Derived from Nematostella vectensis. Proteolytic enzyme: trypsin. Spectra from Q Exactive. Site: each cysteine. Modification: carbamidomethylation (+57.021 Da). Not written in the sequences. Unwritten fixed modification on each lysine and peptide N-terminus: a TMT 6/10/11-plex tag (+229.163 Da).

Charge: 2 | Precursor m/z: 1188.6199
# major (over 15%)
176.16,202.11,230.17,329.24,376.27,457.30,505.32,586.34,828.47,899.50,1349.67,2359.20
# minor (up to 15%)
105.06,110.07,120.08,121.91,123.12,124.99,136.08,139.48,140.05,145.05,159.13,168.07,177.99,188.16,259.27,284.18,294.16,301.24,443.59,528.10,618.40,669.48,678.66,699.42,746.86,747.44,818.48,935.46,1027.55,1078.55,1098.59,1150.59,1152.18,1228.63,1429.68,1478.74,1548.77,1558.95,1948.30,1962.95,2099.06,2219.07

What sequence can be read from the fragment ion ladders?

Precursor m/z 1188.6199 at 2+ works out to 2375.225 Da neutral mass.

For the y series, read from the C-terminus and start from water plus a proton (19.018):
y1 376.27: +357.25 = K(+229.16)
y2 505.32: +129.05 = E
y3 618.40: +113.08 = L/I
y4 747.44: +129.04 = E
y5 818.48: +71.04 = A
y7 1078.55: +260.07 = a gap consistent with E + M
y(n) 1349.67: +271.12 = a gap consistent with D + R
y(n) 1548.77: +199.10 = a gap consistent with A + Q
Delta mass, final y ion to intact peptide (MH+): 827.46 = a gap, left open

b ions, from the N-terminus, starting at a proton (1.007):
b1 329.24: +328.23 = V with the terminal +229.16
b2 457.30: +128.06 = Q
b3 586.34: +129.04 = E
b4 699.42: +113.08 = L/I
b5 828.47: +129.05 = E
b6 899.50: +71.03 = A
b7 1027.55: +128.05 = Q
b8 1098.59: +71.04 = A

The complement of y 1078.55 lies 200.10 from b 1098.59: a gap consistent with L/I + S, or T + V

From these steps alone: VQELEAQA[200.10][260.07]AELEK. Each L may be isoleucine.

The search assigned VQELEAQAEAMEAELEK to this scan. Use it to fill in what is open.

200.10 = EA (calculated 200.080)
260.07 = ME (calculated 260.083)
Calculated mass 2375.230 Da; observed 2375.225 Da.

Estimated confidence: 99%
Ion assignments: 230.17 [intact tag] | 329.24 [b1] | 376.27 [y1] | 899.50 [b6] | 828.47 [b5] | 586.34 [b3] | 505.32 [y2] | 457.30 [b2] | 1349.67 [y10] | 301.24 [a1] | 618.40 [y3] | 699.42 [b4] | 1548.77 [y12] | 818.48 [y5] | 747.44 [y4] | 1027.55 [b7] | 1098.59 [b8] | 1078.55 [y7]